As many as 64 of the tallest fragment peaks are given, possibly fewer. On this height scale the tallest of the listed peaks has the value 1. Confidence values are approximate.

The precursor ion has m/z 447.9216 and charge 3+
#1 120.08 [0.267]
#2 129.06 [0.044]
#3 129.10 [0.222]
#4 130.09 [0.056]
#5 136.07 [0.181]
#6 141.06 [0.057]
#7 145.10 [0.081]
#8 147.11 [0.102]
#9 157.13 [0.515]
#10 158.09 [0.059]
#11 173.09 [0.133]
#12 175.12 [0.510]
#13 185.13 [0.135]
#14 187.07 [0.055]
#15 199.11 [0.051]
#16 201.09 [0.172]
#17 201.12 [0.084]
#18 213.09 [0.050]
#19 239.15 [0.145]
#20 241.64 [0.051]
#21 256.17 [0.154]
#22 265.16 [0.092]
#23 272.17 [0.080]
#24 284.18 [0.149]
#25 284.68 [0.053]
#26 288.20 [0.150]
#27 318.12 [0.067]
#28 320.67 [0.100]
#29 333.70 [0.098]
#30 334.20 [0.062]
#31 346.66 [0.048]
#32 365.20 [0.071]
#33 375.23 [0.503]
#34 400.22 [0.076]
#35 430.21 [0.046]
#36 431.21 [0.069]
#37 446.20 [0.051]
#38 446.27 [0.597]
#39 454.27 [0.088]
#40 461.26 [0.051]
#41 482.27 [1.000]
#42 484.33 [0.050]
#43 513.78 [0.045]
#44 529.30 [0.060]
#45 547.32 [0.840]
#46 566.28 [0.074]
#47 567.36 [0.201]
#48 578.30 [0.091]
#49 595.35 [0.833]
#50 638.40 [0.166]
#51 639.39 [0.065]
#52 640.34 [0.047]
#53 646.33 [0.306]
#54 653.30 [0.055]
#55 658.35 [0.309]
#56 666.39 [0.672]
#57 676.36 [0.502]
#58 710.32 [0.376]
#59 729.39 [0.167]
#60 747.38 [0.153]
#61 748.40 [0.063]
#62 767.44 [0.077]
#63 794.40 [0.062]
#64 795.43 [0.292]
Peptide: VRPEIAETASLR (secure)
Modifications: none; Intensity explained: 75%; Cleavages seen: 9 of 11
Fragment annotation:
120.08: b2-17(2+)
145.10: int TA-28
157.13: int IA-28
158.09: y1-17
173.09: int TA
175.12: y1
185.13: int IA
201.09: int AE
201.12: int SL
239.15: b2-17
241.64: b4(2+)
256.17: b2
265.16: y5-18(2+)
288.20: y2
333.70: b6(2+)
365.20: y7-18(2+)
375.23: y3
446.27: y4
454.27: a4
482.27: b4
529.30: y5-18
547.32: y5
567.36: a5
595.35: b5
638.40: a6
658.35: y6-18
666.39: b6
676.36: y6
729.39: y7-18
767.44: a7
795.43: b7

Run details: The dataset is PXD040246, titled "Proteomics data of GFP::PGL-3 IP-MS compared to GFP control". Sample species: Caenorhabditis elegans. Recorded for this sample: material: embryos; treatment: heat stress (26 °C); extract: GFP-Trap immunoprecipitation. enzyme=trypsin. Instrument: Orbitrap Exploris 480 (fragmentation by HCD).